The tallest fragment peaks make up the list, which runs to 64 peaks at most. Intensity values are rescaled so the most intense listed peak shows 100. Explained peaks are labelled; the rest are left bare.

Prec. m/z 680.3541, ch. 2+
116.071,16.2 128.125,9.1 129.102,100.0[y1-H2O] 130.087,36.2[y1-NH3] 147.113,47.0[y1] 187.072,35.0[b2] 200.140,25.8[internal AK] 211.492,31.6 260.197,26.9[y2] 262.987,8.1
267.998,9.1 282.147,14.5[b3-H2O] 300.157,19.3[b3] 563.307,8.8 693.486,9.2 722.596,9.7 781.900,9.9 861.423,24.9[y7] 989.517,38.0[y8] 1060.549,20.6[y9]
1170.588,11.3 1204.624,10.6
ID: EGIAKE[Methyl]EAEELK (outside chance, 20%); EGIAKEE[Methyl]AEELK (outside chance, 20%); EGIAKEEAEE[Methyl]LK (outside chance, 20%); EGIAKEEAE[Methyl]ELK (outside chance, 20%)
The fragments leave the site open.
Taxon: Bacillus subtilis

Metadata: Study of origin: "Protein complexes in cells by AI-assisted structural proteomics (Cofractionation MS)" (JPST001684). Sample from Bacillus subtilis subsp. subtilis str. 168. Sample details: strain: 168. Digest: trypsin. Data acquired on Q Exactive.